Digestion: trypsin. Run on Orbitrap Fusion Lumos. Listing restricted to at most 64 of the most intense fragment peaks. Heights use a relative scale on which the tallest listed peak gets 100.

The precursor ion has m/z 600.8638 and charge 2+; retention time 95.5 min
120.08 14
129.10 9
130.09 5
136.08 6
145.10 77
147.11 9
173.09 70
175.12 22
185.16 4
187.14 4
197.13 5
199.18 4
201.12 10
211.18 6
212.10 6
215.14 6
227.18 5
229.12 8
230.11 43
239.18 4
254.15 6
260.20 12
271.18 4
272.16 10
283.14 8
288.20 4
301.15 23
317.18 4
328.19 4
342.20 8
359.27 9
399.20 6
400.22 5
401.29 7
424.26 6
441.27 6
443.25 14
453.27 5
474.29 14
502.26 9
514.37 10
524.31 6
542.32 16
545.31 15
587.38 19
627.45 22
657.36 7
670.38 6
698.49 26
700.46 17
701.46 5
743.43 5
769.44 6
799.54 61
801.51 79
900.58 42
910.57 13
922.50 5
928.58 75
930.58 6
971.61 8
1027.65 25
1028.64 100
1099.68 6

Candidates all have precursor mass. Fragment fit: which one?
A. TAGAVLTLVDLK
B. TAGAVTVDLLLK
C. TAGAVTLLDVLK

TAGAVTLLDVLK (C). In terms of matched b and y ions, the counts are 13 for A, 12 for B and 15 for C.

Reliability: 0.99
Peaks accounted for: 1028.64 (y10), 801.51 (y7), 145.10 (a2), 173.09 (b2), 230.11 (b3), 900.58 (y8), 301.15 (b4), 587.38 (y5), 700.46 (y6), 474.29 (y4), 443.25 (TLLD internal), 260.20 (y2), 201.12 (VT internal), 129.10 (y1-H2O), 359.27 (y3), 147.11 (y1), 342.20 (LLD internal), 229.12 (LD internal), 971.61 (y9), 283.14 (b4-H2O), 215.14 (TL internal), 212.10 (b3-H2O), 441.27 (LLDV internal), 1099.68 (y11), 400.22 (b5), 227.18 (LL internal), 197.13 (TL-H2O internal), 130.09 (y1-NH3), 328.19 (LDV internal), 187.14 (TL-CO internal), 199.18 (LL-CO internal)
Further peaks fit a co-eluting peptide: TAVETAILLLR [z=2] - 175.12 (y1), 272.16 (b3), 288.20 (y2), 401.29 (y3), 514.37 (y4), 627.45 (y5), 698.49 (y6), 799.54 (y7), 928.58 (y8), 1027.65 (y9)